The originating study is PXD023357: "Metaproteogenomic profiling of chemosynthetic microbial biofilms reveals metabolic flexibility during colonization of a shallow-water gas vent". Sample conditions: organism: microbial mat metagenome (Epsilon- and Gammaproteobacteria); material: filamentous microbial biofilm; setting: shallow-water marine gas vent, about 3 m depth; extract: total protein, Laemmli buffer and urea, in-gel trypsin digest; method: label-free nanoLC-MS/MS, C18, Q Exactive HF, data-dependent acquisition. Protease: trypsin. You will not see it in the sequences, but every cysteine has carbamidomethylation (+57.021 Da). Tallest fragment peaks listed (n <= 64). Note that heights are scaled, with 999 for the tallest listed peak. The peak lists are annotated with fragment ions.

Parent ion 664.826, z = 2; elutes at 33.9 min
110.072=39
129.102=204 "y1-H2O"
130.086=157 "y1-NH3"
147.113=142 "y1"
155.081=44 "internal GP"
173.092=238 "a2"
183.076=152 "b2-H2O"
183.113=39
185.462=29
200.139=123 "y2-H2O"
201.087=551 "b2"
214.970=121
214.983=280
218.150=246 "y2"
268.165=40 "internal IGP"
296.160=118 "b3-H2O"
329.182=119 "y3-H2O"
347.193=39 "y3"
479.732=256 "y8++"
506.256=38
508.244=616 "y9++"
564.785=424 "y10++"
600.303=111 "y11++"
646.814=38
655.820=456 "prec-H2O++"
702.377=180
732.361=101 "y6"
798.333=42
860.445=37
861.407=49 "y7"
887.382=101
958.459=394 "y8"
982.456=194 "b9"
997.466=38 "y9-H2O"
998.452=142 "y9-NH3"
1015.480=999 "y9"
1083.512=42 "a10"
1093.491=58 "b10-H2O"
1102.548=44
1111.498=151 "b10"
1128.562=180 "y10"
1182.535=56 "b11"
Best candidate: EAIGPENRDEAK, 0.99
Calculated monoisotopic mass: 1327.6368 Da; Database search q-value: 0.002; Neutral mass: 1327.637 Da; Order not fixed by the main ion series: N7-D9